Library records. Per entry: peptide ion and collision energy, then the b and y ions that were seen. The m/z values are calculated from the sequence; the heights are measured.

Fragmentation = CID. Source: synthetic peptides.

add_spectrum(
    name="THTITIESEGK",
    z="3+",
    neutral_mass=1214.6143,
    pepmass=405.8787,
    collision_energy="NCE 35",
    ions={883.452: (1, "b8"), 876.467: (1, "y8"), 796.420: (1, "b7"), 763.383: (1, "y7"), 667.377: (18, "b6"), 662.336: (13, "y6"), 557.791: (4, "y10++"), 554.293: (49, "b5"), 549.251: (100, "y5"), 535.262: (8, "b10++"), 489.261: (4, "y9++"), 453.246: (12, "b4"), 442.230: (7, "b8++"), 438.737: (2, "y8++"), 420.209: (50, "y4"), 398.714: (21, "b7++"), 382.195: (15, "y7++"), 340.162: (3, "b3"), 334.192: (35, "b6++"), 333.177: (6, "y3"), 331.671: (42, "y6++"), 277.650: (20, "b5++"), 275.129: (19, "y5++"), 239.114: (1, "b2"), 227.126: (4, "b4++"), 210.608: (3, "y4++"), 204.134: (13, "y2"), 167.092: (1, "y3++"), 147.113: (5, "y1"), 120.061: (2, "b2++")}
)

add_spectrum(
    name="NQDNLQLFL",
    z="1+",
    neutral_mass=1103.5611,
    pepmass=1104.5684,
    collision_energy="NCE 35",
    ions={990.525: (3, "y8"), 973.474: (100, "b8"), 862.467: (6, "y7"), 826.405: (72, "b7"), 747.440: (5, "y6"), 713.321: (28, "b6"), 633.397: (4, "y5"), 585.263: (31, "b5"), 520.313: (7, "y4"), 472.179: (6, "b4"), 392.254: (1, "y3"), 358.136: (2, "b3")}
)

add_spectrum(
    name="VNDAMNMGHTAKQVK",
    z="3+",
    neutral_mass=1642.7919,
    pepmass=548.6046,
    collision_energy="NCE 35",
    ions={1142.472: (1, "b11"), 1113.583: (1, "y10"), 999.540: (1, "y9"), 970.387: (1, "b9"), 868.500: (1, "y8"), 833.328: (1, "b8"), 811.478: (1, "y7"), 776.307: (1, "b7"), 772.869: (45, "y14++"), 749.350: (2, "b14++"), 715.848: (100, "y13++"), 699.816: (1, "b13++"), 674.420: (1, "y6"), 658.334: (27, "y12++"), 645.266: (1, "b6"), 622.816: (36, "y11++"), 573.372: (1, "y5"), 557.295: (12, "y10++"), 531.223: (9, "b5"), 502.335: (2, "y4"), 500.274: (3, "y9++"), 485.697: (1, "b9++"), 434.754: (2, "y8++"), 406.243: (1, "y7++"), 400.183: (2, "b4"), 374.240: (1, "y3"), 329.146: (4, "b3"), 287.190: (1, "y5++"), 246.181: (1, "y2"), 214.119: (6, "b2")}
)

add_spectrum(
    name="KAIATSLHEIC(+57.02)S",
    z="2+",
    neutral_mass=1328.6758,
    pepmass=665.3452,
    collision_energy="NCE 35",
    ions={1224.641: (1, "b11"), 1201.588: (14, "y11"), 1130.551: (12, "y10"), 1064.610: (71, "b10"), 1017.467: (17, "y9"), 951.526: (30, "b9"), 946.430: (15, "y8"), 845.382: (13, "y7"), 822.483: (23, "b8"), 758.350: (5, "y6"), 685.424: (13, "b7"), 645.266: (17, "y5"), 612.824: (100, "b11++"), 601.298: (1, "y11++"), 572.340: (4, "b6"), 565.779: (1, "y10++"), 532.809: (40, "b10++"), 508.207: (3, "y4"), 485.308: (7, "b5"), 476.267: (40, "b9++"), 473.719: (1, "y8++"), 423.195: (1, "y7++"), 411.745: (5, "b8++"), 384.261: (7, "b4"), 379.165: (7, "y3"), 343.216: (1, "b7++"), 313.223: (4, "b3"), 266.081: (26, "y2"), 200.139: (1, "b2")}
)